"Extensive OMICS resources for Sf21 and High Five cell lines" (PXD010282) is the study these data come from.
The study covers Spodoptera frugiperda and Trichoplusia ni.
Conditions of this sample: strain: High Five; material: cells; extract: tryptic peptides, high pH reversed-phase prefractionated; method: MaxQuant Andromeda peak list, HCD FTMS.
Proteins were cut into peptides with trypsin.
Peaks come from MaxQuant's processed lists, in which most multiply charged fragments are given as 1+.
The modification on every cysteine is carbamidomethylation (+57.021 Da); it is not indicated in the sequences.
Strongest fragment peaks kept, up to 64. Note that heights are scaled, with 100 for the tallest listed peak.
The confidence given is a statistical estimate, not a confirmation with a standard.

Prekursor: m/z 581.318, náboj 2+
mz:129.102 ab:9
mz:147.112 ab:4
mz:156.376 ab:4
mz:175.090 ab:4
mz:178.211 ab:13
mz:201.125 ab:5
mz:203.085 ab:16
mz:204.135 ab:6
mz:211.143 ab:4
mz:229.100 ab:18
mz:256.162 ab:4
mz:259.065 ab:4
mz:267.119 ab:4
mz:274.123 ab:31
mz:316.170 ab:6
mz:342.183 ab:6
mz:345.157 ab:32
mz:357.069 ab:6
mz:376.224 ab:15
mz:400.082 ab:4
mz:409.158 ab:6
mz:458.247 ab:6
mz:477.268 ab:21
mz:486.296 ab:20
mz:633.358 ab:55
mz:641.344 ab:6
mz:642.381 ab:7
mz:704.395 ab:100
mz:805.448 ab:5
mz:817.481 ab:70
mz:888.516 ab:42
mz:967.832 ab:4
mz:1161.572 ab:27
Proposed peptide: AAMALAGVTTAGK - 0.99
Chemical formula: C49H88N14O16S
Theoretical neutral mass: 1160.6223 Da
Bonds covered: 8 of 12
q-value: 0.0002
Species: Trichoplusia ni
Order not fixed by the main ion series: A1-M3, G7-V8, T10-A11
What each peak is:
  147.11 y1
  204.14 y2
  376.22 y4
  477.27 y5
  633.36 y7
  704.40 y8
  817.48 y9
  888.52 y10
  274.12 b3
  345.16 b4
  458.25 b5
  129.10 y1-H2O
  175.09 internal AM-CO
  201.13 internal VT
  203.09 internal AM
  316.17 internal MAL